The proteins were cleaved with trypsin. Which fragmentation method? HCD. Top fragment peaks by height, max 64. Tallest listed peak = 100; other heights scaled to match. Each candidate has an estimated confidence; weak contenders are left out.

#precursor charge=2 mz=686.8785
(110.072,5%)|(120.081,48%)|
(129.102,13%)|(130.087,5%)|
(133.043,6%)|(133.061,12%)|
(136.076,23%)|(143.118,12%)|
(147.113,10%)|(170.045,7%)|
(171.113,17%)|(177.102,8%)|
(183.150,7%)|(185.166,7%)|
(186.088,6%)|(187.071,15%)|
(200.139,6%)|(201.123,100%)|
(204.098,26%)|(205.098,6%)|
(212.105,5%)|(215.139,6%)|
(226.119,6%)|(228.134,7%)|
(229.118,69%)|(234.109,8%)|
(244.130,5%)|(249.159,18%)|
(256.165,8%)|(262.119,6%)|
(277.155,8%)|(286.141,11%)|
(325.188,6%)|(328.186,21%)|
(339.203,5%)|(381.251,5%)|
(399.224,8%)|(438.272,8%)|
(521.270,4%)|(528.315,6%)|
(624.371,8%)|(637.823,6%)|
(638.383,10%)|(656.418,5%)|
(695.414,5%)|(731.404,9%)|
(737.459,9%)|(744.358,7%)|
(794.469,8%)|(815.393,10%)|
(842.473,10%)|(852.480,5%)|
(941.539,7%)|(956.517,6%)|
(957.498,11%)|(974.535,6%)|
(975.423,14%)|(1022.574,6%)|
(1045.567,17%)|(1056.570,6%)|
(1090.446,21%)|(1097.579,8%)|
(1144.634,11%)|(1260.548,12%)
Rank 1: DIVADKPILGFNA, probability 99%
Mods: none
Precursor error: +1.9 ppm
Cleavages seen: 6 of 12
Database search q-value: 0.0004
Precursor neutral mass: 1371.742 Da
Fragment matches: {"120.081": "immonium F", "143.118": "VA-CO internal", "171.113": "VA internal", "177.102": "GF-CO internal", "186.088": "y2-H2O", "187.071": "y2-NH3", "201.123": "a2", "204.098": "y2", "205.098": "GF internal", "229.118": "b2", "244.130": "DK internal", "262.119": "FN internal", "286.141": "VAD internal", "328.186": "b3", "381.251": "PILG internal", "399.224": "b4", "521.270": "y5", "528.315": "PILGF internal", "731.404": "y7", "842.473": "y8-NH3", "852.480": "b8", "956.517": "y9-H2O", "957.498": "y9-NH3", "974.535": "y9", "1045.567": "y10", "1144.634": "y11"}